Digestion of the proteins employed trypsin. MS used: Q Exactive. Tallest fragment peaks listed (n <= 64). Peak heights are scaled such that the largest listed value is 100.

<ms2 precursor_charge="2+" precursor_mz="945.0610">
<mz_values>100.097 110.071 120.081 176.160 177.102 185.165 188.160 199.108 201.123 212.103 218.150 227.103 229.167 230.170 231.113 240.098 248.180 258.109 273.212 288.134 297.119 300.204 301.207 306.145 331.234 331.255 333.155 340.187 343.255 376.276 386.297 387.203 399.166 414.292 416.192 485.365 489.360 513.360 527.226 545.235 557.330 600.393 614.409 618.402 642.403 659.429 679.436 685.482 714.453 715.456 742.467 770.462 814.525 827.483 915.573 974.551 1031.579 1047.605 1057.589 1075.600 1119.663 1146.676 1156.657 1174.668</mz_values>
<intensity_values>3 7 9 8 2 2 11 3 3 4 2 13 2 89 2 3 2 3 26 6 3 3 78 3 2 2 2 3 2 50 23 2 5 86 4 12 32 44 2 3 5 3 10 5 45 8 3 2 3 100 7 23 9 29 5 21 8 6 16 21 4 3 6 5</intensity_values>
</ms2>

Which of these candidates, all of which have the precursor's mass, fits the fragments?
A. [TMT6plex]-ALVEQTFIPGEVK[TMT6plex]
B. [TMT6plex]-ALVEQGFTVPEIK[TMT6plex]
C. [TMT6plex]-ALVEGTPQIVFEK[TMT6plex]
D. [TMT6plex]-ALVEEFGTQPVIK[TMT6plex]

B

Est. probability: 0.99
Assignments:
- imm F, 120.081
- int. PE-CO, 199.108
- int. TV, 201.123
- int. PE, 227.103
- tag ion, 230.170
- int. EQ-H2O, 240.098
- int. EQ, 258.109
- a1, 273.212
- int. GFT-H2O, 288.134
- b1, 301.207
- int. GFT, 306.145
- int. QGF, 333.155
- int. PEI, 340.187
- y1, 376.276
- a2, 386.297
- b2, 414.292
- a3, 485.365
- y2, 489.360
- b3, 513.360
- y3-H2O, 600.393
- a4, 614.409
- y3, 618.402
- b4, 642.403
- y4, 715.456
- a5, 742.467
- b5, 770.462
- y5, 814.525
- b6, 827.483
- y6, 915.573
- b7, 974.551
- a8, 1047.605
- b8-H2O, 1057.589
- b8, 1075.600
- y8, 1119.663
- a9, 1146.676
- b9-H2O, 1156.657
- b9, 1174.668